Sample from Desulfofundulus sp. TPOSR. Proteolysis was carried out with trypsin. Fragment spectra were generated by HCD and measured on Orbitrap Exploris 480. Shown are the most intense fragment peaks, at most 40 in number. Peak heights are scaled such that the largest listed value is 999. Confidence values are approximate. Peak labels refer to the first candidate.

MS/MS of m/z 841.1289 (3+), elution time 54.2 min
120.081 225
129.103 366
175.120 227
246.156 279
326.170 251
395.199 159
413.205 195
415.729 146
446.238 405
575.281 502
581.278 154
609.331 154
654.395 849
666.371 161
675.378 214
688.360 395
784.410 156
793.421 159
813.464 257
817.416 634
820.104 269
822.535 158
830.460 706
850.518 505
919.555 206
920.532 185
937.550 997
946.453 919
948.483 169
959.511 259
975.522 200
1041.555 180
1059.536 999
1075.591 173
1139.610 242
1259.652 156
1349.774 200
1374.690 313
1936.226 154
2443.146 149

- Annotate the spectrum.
  175.120: y1 +R; 246.156: y2 +A; 446.238: y4 +AE; 575.281: y5 +E; 688.360: y6 +L; 817.416: y7 +E; 946.453: y8 +E; 1059.536: y9 +L; 1259.652: y11 +SL; 1374.690: y12 +D; 654.395: b6; 850.518: b8 +PV; 937.550: b9 +S; 675.378: b13^2; 920.532: b9-NH3; 666.371: b13-H2O^2; 326.170: int. EPV; 413.205: int. EPVS; 609.331: int. PVSPLD

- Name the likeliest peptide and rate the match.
  - GRVVLEPVSPLDSLLEELEAEAR, 99%